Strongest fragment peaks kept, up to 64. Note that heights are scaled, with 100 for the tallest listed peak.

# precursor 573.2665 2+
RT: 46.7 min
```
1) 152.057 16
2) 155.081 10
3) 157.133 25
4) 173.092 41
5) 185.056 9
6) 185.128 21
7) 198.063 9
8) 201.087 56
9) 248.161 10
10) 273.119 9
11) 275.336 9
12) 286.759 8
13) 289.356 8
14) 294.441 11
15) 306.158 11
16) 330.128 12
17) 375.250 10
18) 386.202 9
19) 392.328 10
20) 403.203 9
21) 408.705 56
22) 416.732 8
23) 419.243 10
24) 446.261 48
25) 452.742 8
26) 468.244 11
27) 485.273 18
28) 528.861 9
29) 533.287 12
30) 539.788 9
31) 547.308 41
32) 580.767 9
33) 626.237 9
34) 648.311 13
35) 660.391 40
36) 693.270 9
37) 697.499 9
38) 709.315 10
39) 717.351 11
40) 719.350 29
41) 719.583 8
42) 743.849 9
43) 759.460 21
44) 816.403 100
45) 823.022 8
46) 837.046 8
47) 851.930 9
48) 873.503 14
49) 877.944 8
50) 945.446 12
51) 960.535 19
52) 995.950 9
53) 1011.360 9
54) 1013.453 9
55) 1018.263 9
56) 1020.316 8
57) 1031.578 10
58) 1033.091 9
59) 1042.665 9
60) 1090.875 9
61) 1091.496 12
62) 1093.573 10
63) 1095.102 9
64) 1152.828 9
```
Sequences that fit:
1. AEEPADNIMR (confidence 99%)
Modified residues: none
Elemental formula: C46H76N14O18S
Calculated monoisotopic mass: 1144.5183 Da
Bond coverage: 7 of 9
From protein: Autophagy-related protein 3 (CHLRE_02g102350v5, A8I4N9)
Residues: 178-187
Taxon: Chlamydomonas reinhardtii
Stretches of unproven order: A1-E2, M9-R10
Matched peaks:
```
1) 152.057 16 (?)
2) 155.081 10 (?)
3) 157.133 25 (?)
4) 173.092 41 (a2)
5) 185.056 9 (?)
6) 185.128 21 (?)
7) 198.063 9 (?)
8) 201.087 56 (b2)
9) 248.161 10 (?)
10) 273.119 9 (?)
11) 275.336 9 (?)
12) 286.759 8 (?)
13) 289.356 8 (?)
14) 294.441 11 (?)
15) 306.158 11 (y2)
16) 330.128 12 (b3)
17) 375.250 10 (?)
18) 386.202 9 (?)
19) 392.328 10 (?)
20) 403.203 9 (?)
21) 408.705 56 (y7(2+))
22) 416.732 8 (?)
23) 419.243 10 (y3)
24) 446.261 48 (?)
25) 452.742 8 (?)
26) 468.244 11 (?)
27) 485.273 18 (?)
28) 528.861 9 (?)
29) 533.287 12 (y4)
30) 539.788 9 (?)
31) 547.308 41 (?)
32) 580.767 9 (?)
33) 626.237 9 (?)
34) 648.311 13 (y5)
35) 660.391 40 (?)
36) 693.270 9 (?)
37) 697.499 9 (?)
38) 709.315 10 (?)
39) 717.351 11 (?)
40) 719.350 29 (y6)
41) 719.583 8 (?)
42) 743.849 9 (?)
43) 759.460 21 (?)
44) 816.403 100 (y7)
45) 823.022 8 (?)
46) 837.046 8 (?)
47) 851.930 9 (?)
48) 873.503 14 (?)
49) 877.944 8 (?)
50) 945.446 12 (y8)
51) 960.535 19 (?)
52) 995.950 9 (?)
53) 1011.360 9 (?)
54) 1013.453 9 (?)
55) 1018.263 9 (?)
56) 1020.316 8 (?)
57) 1031.578 10 (?)
58) 1033.091 9 (?)
59) 1042.665 9 (?)
60) 1090.875 9 (?)
61) 1091.496 12 (?)
62) 1093.573 10 (?)
63) 1095.102 9 (?)
64) 1152.828 9 (?)
```

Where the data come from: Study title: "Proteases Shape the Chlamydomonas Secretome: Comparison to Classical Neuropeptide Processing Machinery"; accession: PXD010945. Sampled organism(s): Chlamydomonas reinhardtii. Sample details: material: soluble secretome of mating gametes; extract: SDS-PAGE gel slice, tryptic digest. The proteins underwent trypsin digestion. Instrument: Orbitrap Fusion.